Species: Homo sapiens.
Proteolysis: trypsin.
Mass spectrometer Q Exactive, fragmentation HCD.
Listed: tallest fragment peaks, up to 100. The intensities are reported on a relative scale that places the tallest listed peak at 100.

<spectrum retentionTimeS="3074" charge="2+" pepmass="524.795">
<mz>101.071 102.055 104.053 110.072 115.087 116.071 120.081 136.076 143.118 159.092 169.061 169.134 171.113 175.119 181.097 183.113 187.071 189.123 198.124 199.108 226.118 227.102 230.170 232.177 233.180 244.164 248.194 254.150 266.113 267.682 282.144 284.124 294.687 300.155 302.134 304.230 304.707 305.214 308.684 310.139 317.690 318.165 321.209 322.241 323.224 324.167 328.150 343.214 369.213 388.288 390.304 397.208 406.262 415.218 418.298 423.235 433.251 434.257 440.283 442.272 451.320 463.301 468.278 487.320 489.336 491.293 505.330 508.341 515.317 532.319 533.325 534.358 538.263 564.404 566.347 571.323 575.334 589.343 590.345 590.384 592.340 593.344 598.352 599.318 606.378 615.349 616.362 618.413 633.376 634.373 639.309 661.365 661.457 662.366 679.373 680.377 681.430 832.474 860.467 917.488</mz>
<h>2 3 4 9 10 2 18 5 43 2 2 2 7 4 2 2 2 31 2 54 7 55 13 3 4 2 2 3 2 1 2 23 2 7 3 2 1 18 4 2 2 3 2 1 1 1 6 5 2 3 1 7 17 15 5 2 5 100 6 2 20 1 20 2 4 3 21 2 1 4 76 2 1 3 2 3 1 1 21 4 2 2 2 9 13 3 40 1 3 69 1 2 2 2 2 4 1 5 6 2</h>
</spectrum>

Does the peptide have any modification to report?
Affirmative: a TMTpro tag on the N-terminus.

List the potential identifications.
1) [TMTpro]-EVTPEGL	firm, 99%

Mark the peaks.
189.123: y(2), 318.165: y(3), 415.218: y(4), 434.257: b(1), 533.325: b(2), 634.373: b(3), 860.467: b(5), 917.488: b(6), 171.113: y(2)-H2O, 300.155: y(3)-H2O, 397.208: y(4)-H2O, 515.317: b(2)-H2O, 616.362: b(3)-H2O, 406.262: a(1), 505.330: a(2), 606.378: a(3), 832.474: a(5), 169.061: int EG-H2O, 181.097: int TP-H2O, 187.071: int EG, 199.108: int TP, 227.102: int PE, 266.113: int PEG-H2O, 284.124: int PEG, 310.139: int TPE-H2O, 328.150: int TPE, 102.055: imm. E, 305.214: tag ion

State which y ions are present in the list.
y2, y3 and y4.